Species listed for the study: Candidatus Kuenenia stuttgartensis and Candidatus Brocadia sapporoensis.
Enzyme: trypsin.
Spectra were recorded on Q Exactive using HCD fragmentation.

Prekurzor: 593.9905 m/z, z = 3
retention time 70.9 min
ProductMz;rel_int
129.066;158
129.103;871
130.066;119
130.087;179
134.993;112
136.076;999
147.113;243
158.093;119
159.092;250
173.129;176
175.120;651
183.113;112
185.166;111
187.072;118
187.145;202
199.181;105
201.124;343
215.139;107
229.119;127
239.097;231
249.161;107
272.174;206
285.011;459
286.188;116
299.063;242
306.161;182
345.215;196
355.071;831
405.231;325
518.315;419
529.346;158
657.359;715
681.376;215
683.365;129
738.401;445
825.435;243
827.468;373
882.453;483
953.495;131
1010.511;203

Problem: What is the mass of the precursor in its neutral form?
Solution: The value is 1778.950 Da, the product of (m/z − 1.00728) and 3.

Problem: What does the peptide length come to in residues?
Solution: It contains 18 residues.

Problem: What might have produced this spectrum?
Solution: KGSVVADIGAGSGYLVMR (almost certain, 99%)

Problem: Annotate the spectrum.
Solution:
136.076: Imm-Y
657.359: b7
175.120: y1
882.453: y8
738.401: y6
518.315: y4
827.468: b9
201.124: int(DI-CO)
405.231: y3
825.435: y7
681.376: y5
1010.511: y10
306.161: y2
129.066: int(GA)
953.495: y9
229.119: int(DI)
158.093: y1-NH3
187.072: int(AD)